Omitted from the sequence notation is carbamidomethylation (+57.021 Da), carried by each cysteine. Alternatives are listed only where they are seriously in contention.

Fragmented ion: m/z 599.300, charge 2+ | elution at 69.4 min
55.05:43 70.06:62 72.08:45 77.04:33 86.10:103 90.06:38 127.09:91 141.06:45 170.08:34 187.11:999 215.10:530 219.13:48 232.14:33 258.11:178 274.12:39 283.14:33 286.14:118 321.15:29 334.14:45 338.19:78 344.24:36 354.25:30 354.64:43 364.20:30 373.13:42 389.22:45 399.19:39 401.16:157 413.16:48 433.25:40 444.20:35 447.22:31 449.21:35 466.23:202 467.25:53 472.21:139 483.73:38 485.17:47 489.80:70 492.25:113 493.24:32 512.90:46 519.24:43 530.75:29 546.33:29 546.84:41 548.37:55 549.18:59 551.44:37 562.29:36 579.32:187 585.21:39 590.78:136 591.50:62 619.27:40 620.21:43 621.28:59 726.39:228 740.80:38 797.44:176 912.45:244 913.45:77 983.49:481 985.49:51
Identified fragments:
72.08,Imm-V
86.10,Imm-L/I
187.11,a2
215.10,b2
258.11,int(ADA)
286.14,b3
321.15,y2-17
338.19,y2
401.16,b4
447.22,int(DAFL)
449.21,y3-17
466.23,y3
472.21,b5
483.73,y8-17^2
492.25,y8^2
562.29,y4-17
579.32,y4
590.78,precursor-17^2
619.27,b6
726.39,y5
797.44,y6
912.45,y7
983.49,y8
Suggested sequence: DVADAFLQYR
Reliability: 0.99
Modified residues: none
Formula: C54H80N14O17
Calculated mass: 1196.5826 Da
Intensity explained: 70%
Bonds covered: 7 of 9
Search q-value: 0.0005
Protein's organism: Haloferax mediterranei
Neutral mass: 1196.585 Da
Order not fixed by the main ion series: D1-V2, Y9-R10

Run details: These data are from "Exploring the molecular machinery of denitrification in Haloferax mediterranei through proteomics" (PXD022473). Sample: Haloferax mediterranei ATCC 33500. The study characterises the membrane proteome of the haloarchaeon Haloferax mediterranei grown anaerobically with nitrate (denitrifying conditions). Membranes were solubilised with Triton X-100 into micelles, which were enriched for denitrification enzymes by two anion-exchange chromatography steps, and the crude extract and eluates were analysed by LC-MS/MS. The sample: strain: R-4 (ATCC 33500); material: membrane fraction (detergent micelles); genotype: wild type; treatment: anaerobic with 50 mM nitrate (denitrifying); time: 6 days anaerobic incubation; medium: 20% salt water with 0.5% yeast extract; extract: Triton X-100 solubilised membrane proteins; method: reversed-phase peptide LC, positive ESI QTOF, Auto MS/MS. The enzyme used for digestion was trypsin. The technique used to fragment the peptides was CID.